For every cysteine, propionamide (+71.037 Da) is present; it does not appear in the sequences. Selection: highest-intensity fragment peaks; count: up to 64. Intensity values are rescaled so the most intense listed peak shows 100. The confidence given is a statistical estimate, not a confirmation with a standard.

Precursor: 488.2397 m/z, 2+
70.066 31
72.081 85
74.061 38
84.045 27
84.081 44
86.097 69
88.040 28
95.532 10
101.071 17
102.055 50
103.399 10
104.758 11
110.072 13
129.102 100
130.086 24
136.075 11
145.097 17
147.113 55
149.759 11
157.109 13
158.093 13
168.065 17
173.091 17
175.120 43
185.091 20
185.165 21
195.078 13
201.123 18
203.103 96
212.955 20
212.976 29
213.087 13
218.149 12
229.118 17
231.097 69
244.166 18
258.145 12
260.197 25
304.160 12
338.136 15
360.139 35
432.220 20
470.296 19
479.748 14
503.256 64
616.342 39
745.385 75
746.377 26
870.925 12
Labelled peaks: y1 (175.120) | y2 (304.160) | y3 (432.220) | y4 (503.256) | y5 (616.342) | y6 (745.385) | b2 (231.097) | b3 (360.139) | y1-H2O (157.109) | y1-NH3 (158.093) | b2-H2O (213.087) | a1 (74.061) | a2 (203.103) | Imm-E-H2O (84.045) | Imm-L/I (86.097) | Imm-Q (101.071) | Imm-E (102.055)
Suggested sequence: TEEIAQER - confident, 99%
Mass error: -2.1 ppm
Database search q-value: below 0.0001

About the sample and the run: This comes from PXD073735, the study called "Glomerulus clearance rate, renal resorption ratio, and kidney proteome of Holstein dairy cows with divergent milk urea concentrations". This sample is of Bos taurus origin. Sample conditions: strain: German Holstein; material: kidney cortex and medulla; medium: total mixed ration, 15% crude protein. Cleavage enzyme: trypsin. MS/MS acquired on Q Exactive HF.